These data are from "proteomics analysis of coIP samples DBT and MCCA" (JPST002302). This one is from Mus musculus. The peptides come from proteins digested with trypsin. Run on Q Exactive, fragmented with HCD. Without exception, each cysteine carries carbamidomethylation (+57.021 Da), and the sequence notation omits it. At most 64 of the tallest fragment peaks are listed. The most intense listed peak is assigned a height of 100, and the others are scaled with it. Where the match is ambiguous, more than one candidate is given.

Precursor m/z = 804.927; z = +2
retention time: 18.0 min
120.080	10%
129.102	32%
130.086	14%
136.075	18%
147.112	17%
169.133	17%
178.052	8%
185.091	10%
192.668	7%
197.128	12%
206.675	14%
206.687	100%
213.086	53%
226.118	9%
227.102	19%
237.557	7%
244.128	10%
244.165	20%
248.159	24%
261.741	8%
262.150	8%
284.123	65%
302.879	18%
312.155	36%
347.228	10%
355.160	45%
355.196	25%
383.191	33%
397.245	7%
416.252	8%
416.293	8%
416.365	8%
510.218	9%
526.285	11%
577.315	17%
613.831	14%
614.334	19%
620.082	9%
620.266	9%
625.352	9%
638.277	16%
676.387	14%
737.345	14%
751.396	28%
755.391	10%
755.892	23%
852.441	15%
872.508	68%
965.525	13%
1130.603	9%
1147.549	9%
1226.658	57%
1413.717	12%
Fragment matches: y1-H2O+ 129.102, y1-NH3+ 130.086, y1+ 147.112, a2+ 169.133, b2+ 197.128, y2+ 248.159, internal PDA 284.123, b3+ 312.155, y3+ 347.228, internal PEQ 355.160, a4+ 355.196, b4+ 383.191, internal PVVT 397.245, internal PDAPE 510.218, internal PVVTE 526.285, y5+ 577.315, y11++ 613.831, y11++ isotope 614.334, internal PVVTEV 625.352, internal PDAPEQ 638.277, y6+ 676.387, b7+ 737.345, y14++ 755.391, y8+ 872.508, y11+ 1226.658
Sequence: VPDAPEQPVVTEVTK
Confidence in the match: 0.99
Modified residues: none
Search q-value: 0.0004